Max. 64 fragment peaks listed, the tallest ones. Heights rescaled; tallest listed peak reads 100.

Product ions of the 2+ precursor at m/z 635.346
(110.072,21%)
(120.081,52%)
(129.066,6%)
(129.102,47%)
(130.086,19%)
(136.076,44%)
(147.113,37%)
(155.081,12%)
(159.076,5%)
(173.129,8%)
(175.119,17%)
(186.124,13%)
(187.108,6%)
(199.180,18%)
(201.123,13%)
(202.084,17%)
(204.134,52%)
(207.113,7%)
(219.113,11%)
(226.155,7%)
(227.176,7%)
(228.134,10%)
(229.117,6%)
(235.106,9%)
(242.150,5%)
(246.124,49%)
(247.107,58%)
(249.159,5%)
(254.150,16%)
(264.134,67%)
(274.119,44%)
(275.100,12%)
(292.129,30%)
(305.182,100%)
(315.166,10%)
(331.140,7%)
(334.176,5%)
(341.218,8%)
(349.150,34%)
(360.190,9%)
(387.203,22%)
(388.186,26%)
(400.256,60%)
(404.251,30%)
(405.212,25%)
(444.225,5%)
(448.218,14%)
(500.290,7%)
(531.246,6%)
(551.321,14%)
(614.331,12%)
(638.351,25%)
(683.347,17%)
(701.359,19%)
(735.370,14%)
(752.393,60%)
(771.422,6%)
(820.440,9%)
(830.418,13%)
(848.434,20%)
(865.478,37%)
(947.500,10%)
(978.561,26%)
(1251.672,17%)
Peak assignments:
147.11: y1 +K
204.13: y2 +G
305.18: y3 +T
404.25: y4 +V
551.32: y5 +F
638.35: y6 +S
752.39: y7 +N
865.48: y8 +I
978.56: y9 +L
292.13: b2 +QY
405.21: b3 +L
129.10: y1-H2O
130.09: y1-NH3
186.12: y2-H2O
187.11: y2-NH3
735.37: y7-NH3
274.12: b2-H2O
275.10: b2-NH3
387.20: b3-H2O
388.19: b3-NH3
500.29: b4-H2O
614.33: b5-H2O
701.36: b6-H2O
848.43: b7-H2O
947.50: b8-H2O
264.13: a2
159.08: internal TG
173.13: internal VT-CO
199.18: internal LI-CO
201.12: internal VT
202.08: internal NS
207.11: internal SF-CO
227.18: internal LI
228.13: internal IN
235.11: internal SF
315.17: internal INS
331.14: internal NSF-H2O
334.18: internal SFV
341.22: internal LIN
349.15: internal NSF
448.22: internal NSFV
120.08: immonium F
136.08: immonium Y
Proposed sequence: QYLINSFVTGK [very strong, 99%]
Modified residues: none; Calculated mass: 1268.6765 Da; Intensity explained: 74%; Cleavages seen: 9 of 10; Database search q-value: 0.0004; Measured neutral mass: 1268.677 Da; Stretches of unproven order: Q1-Y2

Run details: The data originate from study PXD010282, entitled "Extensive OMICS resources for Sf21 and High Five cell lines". Organisms in this study: Spodoptera frugiperda and Trichoplusia ni. Cell pellets lysed by sonication in RapiGest, reduced/alkylated, TCA precipitated, LysC/trypsin digested, HLB desalted, offline high-pH RP fractionation into 10 pooled fractions; nanoLC-MS/MS DDA HCD on Orbitrap Fusion Lumos. Conditions of this sample: strain: Sf21; material: cells; extract: tryptic peptides, high pH reversed-phase prefractionated; method: MaxQuant Andromeda peak list, HCD FTMS. The proteins had been digested by trypsin. The software merged each recognised isotope cluster into one peak at charge 1.